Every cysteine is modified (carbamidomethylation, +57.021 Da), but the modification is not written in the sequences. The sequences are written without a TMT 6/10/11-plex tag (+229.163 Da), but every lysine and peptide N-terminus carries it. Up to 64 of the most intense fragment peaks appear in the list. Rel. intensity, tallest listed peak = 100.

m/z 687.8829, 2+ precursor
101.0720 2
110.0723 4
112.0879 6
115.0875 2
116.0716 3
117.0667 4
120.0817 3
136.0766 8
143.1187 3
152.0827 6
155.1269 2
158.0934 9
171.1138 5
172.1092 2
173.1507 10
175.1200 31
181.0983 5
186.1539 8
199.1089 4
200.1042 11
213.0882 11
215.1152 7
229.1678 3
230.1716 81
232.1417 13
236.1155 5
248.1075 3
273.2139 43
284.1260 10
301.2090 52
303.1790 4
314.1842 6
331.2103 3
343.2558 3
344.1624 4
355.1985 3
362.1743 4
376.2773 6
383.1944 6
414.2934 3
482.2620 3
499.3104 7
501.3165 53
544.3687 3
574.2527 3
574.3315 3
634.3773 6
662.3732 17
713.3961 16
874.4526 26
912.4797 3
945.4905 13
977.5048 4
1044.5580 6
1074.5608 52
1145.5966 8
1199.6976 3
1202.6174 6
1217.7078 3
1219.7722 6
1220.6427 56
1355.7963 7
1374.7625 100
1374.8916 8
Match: APTYPDAVVGR (confidence 0.99)
Elemental formula: C59[13C]4H100N15[15N]O18
Calculated mass: 1373.7506 Da
Precursor mass error: +0.5 ppm
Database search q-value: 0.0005
From protein: Insulinase family protein (H16_A0365, Q0KEQ5)
Taxon: Cupriavidus necator
Residues the ladder does not order: P5-D6
Assignments:
101.0720 2 n/a
110.0723 4 n/a
112.0879 6 Imm-R-NH3
115.0875 2 n/a
116.0716 3 n/a
117.0667 4 n/a
120.0817 3 n/a
136.0766 8 Imm-Y
143.1187 3 int. AV-CO
152.0827 6 n/a
155.1269 2 n/a
158.0934 9 y1-NH3
171.1138 5 int. AV
172.1092 2 n/a
173.1507 10 n/a
175.1200 31 y1
181.0983 5 int. PT-H2O
186.1539 8 n/a
199.1089 4 int. PT
200.1042 11 n/a
213.0882 11 int. PD
215.1152 7 y2-NH3
229.1678 3 n/a
230.1716 81 tag ion
232.1417 13 y2
236.1155 5 n/a
248.1075 3 n/a
273.2139 43 a1
284.1260 10 int. PDA
301.2090 52 b1
303.1790 4 n/a
314.1842 6 y3-NH3
331.2103 3 y3
343.2558 3 n/a
344.1624 4 int. PTY-H2O
355.1985 3 n/a
362.1743 4 int. PTY
376.2773 6 n/a
383.1944 6 int. PDAV
414.2934 3 n/a
482.2620 3 int. PDAVV
499.3104 7 b3
501.3165 53 y5
544.3687 3 n/a
574.2527 3 int. PTYPD
574.3315 3 n/a
634.3773 6 a4
662.3732 17 b4
713.3961 16 y7
874.4526 26 b6
912.4797 3 n/a
945.4905 13 b7
977.5048 4 y9
1044.5580 6 b8
1074.5608 52 y10
1145.5966 8 n/a
1199.6976 3 n/a
1202.6174 6 n/a
1217.7078 3 n/a
1219.7722 6 n/a
1220.6427 56 n/a
1355.7963 7 n/a
1374.7625 100 precursor
1374.8916 8 n/a

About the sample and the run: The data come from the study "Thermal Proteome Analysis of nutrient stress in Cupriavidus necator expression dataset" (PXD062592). Derived from Cupriavidus necator H16. Recorded for this sample: strain: H16; material: cells. The proteins were cleaved with trypsin. Instrument: Q Exactive. These are deconvoluted peaks, so an ion of higher charge, the precursor included, can appear at its 1+ m/z.